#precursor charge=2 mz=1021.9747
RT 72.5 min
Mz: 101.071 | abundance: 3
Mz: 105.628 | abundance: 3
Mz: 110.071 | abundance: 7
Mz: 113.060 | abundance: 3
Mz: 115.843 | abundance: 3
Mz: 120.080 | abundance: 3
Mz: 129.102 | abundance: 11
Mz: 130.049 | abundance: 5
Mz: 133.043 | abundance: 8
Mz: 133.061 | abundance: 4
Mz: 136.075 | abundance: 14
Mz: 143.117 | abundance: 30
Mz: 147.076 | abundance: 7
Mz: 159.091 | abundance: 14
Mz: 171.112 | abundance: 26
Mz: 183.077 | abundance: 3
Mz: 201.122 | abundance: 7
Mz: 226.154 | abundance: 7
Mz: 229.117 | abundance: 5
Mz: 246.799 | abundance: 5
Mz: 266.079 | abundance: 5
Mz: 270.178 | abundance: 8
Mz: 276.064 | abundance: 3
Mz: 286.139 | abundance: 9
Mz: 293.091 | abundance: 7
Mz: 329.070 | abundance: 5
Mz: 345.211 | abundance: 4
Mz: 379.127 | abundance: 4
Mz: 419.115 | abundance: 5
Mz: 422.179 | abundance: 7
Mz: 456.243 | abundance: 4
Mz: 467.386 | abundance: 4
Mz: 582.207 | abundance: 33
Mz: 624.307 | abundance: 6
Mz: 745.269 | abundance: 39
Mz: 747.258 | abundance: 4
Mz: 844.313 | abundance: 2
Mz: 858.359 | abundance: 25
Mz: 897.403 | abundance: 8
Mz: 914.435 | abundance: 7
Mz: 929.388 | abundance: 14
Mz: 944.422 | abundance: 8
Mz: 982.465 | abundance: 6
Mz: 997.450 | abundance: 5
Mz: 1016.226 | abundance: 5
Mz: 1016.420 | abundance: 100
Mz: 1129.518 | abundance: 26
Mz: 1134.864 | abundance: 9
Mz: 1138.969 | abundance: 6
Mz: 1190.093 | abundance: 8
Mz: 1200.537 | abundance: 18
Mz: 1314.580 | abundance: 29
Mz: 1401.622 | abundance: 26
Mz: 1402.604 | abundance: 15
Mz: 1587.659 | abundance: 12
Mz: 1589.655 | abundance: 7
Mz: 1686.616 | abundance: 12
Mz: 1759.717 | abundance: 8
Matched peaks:
mz,ion
266.079,y2
422.179,y3
582.207,y4
745.269,y5
858.359,y6
929.388,y7
1016.420,y8
1129.518,y9
1200.537,y10
1314.580,y11
1401.622,y12
1759.717,y15
171.112,b2
456.243,b5
914.435,b9
624.307,b6-H2O
897.403,b9-NH3
143.117,a2
201.122,int. IS
286.139,int. LGD
133.043,C(cam) immonium
136.075,Y immonium
159.091,W immonium
Top hit: GILGDWSNAISALYC(cam)RC(cam)S
Confidence: 0.99
Mass error: -0.1 ppm
Bond coverage: 14 of 17
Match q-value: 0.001
Protein: Syncollin (SYCN, Q0VAF6)
Position in protein: 117-134
Organism: Homo sapiens
Observed mass: 2041.935 Da

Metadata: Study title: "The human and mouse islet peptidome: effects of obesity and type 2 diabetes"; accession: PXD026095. The study's record names Homo sapiens and Mus musculus. The analysis was done without digesting the sample with a protease. Recorded on Q Exactive.